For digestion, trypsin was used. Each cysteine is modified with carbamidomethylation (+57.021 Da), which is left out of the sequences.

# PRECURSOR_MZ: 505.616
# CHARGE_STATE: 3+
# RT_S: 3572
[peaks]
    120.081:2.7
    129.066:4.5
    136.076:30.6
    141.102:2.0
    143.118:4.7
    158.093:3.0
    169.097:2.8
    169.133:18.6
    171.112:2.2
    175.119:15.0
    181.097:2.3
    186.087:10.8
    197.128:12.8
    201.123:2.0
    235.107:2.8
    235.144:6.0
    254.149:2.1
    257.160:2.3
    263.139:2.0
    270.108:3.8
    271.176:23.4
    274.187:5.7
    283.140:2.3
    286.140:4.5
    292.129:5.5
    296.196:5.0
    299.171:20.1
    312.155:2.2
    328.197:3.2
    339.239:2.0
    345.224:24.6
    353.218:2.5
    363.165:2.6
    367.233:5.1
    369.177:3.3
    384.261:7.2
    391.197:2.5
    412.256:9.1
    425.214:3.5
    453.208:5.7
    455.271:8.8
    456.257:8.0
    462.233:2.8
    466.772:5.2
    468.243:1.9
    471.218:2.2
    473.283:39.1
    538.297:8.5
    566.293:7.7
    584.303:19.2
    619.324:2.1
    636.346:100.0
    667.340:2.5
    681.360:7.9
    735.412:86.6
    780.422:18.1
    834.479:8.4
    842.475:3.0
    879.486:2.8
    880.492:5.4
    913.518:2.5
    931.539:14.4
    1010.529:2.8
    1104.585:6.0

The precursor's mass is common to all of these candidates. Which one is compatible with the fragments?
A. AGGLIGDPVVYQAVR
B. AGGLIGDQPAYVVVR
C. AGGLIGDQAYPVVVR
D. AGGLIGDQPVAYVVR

Answer: A

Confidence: confident, 99%
Annotated peaks: 129.066 = b2 | 136.076 = Y immonium | 143.118 = GL-CO internal | 158.093 = a3 | 169.133 = PV-CO internal | 171.112 = GL internal | 175.119 = y1 | 186.087 = b3 | 197.128 = PV internal | 235.144 = VY-CO internal | 257.160 = y2-NH3 | 263.139 = VY internal | 270.108 = GDP internal | 271.176 = a4 | 274.187 = y2 | 286.140 = IGD internal | 292.129 = YQ internal | 296.196 = PVV internal | 299.171 = b4 | 312.155 = DPV internal | 328.197 = y3-NH3 | 345.224 = y3 | 363.165 = YQA internal | 369.177 = GDPV internal | 384.261 = a5 | 391.197 = VYQ internal | 412.256 = b5 | 455.271 = y4-H2O | 456.257 = y4-NH3 | 462.233 = VYQA internal | 473.283 = y4 | 566.293 = b7-H2O | 584.303 = b7 | 619.324 = y5-NH3 | 636.346 = y5 | 681.360 = b8 | 735.412 = y6 | 780.422 = b9 | 834.479 = y7 | 879.486 = b10 | 931.539 = y8